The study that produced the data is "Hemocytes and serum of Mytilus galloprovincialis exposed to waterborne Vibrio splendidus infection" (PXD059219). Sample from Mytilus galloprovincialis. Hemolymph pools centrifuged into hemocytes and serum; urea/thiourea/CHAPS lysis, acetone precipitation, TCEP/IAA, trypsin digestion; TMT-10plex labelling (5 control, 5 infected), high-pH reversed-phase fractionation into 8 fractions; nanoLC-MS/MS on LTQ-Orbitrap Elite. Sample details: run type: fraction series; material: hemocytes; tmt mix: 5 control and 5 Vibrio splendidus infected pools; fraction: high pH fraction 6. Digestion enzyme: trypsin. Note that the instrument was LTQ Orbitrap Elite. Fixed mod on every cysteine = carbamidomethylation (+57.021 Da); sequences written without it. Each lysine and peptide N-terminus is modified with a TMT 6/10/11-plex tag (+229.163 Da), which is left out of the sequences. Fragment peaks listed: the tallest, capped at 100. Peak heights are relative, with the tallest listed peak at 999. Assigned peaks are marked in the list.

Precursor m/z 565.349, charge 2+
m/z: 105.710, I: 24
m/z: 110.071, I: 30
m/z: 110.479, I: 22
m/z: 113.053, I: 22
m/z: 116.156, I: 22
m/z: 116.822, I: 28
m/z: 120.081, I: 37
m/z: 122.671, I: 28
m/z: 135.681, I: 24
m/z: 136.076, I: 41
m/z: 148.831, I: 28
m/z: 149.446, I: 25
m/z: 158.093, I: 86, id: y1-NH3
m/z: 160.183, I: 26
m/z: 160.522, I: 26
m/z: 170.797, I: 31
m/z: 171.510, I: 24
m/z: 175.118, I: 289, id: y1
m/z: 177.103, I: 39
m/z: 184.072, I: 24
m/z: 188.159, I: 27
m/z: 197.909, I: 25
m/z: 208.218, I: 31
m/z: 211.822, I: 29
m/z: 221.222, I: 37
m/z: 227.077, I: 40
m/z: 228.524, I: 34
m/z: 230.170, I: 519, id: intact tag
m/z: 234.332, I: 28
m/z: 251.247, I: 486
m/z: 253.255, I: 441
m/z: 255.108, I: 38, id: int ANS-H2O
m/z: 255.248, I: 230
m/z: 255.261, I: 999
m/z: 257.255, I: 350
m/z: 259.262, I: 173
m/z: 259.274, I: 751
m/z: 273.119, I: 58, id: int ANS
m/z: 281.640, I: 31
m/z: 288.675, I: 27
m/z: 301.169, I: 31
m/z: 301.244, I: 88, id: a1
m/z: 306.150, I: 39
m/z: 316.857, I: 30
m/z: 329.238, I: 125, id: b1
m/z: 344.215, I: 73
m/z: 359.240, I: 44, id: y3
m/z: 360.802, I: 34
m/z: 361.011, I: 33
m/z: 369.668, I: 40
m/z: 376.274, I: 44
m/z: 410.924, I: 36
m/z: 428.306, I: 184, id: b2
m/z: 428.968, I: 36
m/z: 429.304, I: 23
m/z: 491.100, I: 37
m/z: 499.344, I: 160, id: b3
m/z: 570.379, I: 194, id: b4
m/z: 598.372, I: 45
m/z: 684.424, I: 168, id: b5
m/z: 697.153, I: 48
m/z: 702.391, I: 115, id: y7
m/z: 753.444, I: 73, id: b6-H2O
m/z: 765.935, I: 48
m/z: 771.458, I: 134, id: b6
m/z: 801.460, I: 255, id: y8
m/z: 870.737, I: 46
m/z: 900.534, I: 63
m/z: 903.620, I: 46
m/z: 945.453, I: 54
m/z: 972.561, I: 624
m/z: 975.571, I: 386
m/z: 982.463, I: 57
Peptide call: VVAANSALR - confident, 99%
PTMs: only the fixed ones
Matched intensity: 29%
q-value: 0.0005
Observed mass: 1128.683 Da